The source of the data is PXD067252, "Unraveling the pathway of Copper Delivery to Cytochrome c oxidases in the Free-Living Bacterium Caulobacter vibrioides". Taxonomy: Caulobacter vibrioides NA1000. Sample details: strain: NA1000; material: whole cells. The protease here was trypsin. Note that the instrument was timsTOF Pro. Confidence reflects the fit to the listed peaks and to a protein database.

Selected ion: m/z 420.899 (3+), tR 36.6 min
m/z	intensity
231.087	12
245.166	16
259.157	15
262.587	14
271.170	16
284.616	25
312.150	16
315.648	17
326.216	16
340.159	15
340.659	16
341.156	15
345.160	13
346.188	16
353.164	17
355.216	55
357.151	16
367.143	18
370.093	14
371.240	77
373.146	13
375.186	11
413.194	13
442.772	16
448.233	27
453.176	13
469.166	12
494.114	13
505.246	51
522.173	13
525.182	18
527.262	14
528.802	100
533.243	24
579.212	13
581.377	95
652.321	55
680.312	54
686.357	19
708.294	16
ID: GFGDRFPIPVR
Probability correct: 99%
Chemical formula: C59H89N17O14; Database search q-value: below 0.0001; From protein: phospholipase C (CCNA_03126, A0A0H3CCF7); Position in protein: 65-75; Taxon: Caulobacter vibrioides
Peak identities: 371.240 y3, 581.377 y5, 442.772 y7 2+, 528.802 y9 2+, 533.243 b5, 680.312 b6, 340.659 b6 2+, 505.246 a5, 652.321 a6